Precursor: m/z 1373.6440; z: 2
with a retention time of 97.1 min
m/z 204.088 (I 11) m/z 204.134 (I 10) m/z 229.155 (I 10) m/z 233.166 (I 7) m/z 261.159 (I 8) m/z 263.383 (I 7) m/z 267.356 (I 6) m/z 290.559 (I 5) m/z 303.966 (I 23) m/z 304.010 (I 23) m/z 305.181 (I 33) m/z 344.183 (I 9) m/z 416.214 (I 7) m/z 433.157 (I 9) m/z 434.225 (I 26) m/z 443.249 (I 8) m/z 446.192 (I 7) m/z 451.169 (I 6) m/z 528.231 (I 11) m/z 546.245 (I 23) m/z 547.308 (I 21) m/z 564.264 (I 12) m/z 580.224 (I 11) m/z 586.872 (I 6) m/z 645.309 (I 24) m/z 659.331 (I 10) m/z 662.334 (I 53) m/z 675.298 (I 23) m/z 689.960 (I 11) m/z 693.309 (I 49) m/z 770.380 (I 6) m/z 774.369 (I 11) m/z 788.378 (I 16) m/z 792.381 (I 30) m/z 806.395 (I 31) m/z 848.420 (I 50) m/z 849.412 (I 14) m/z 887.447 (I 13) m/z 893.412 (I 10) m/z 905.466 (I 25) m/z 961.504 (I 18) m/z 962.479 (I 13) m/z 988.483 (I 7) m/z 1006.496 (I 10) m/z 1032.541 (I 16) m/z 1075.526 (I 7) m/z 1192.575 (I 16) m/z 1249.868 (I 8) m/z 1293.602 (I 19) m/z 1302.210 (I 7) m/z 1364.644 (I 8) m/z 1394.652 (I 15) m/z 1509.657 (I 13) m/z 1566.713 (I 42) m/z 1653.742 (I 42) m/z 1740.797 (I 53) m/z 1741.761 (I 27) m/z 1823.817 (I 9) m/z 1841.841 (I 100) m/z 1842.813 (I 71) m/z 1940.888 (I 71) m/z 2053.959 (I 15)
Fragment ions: 204.134 = y_2 +GK, 305.181 = y_3 +T, 434.225 = y_4 +E, 547.308 = y_5 +L, 662.334 = y_6 +D, 848.420 = y_7 +W, 961.504 = y_8 +L, 1032.541 = y_9 +A, 1192.575 = y_10 +C[+57.0215], 1293.602 = y_11 +T, 1394.652 = y_12 +T, 1566.713 = y_14 +GD, 1653.742 = y_15 +S, 1740.797 = y_16 +S, 1841.841 = y_17 +T, 1940.888 = y_18 +V, 2053.959 = y_19 +I, 261.159 = b_2 +FI, 564.264 = b_5 +SDT, 693.309 = b_6 +E, 806.395 = b_7 +I, 905.466 = b_8 +V, 1006.496 = b_9 +T, 416.214 = y_4-H2O, 645.309 = y_6-NH3, 1823.817 = y_17-H2O, 675.298 = b_6-H2O, 788.378 = b_7-H2O, 887.447 = b_8-H2O, 988.483 = b_9-H2O, 1075.526 = b_10-H2O, 233.166 = a_2, 1364.644 = parent-H2O(2+), 344.183 = internal TEI, 433.157 = internal SDTE, 443.249 = internal TEIV
Peptide: FISDTEIVTSSGDTTC[+57.0215]ALWDLETGK
Confidence: 99%
Modified residues: carbamidomethylation on C16
Chemical formula: C118H184N28O45S
Calculated monoisotopic mass: 2745.2691 Da
Error: +1.6 ppm
Explained intensity: 70%
Cleavages seen: 19 of 24
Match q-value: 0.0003
Source protein: Guanine nucleotide-binding protein G(I)/G(S)/G(T) subunit beta-3b isoform X1 (gnb3b, A0AC58HXX6)
Position in protein: 149-173

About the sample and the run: Sample source (organism): Danio rerio. Peptides were generated by digestion with trypsin. MS/MS on Q Exactive HF, fragmentation by HCD.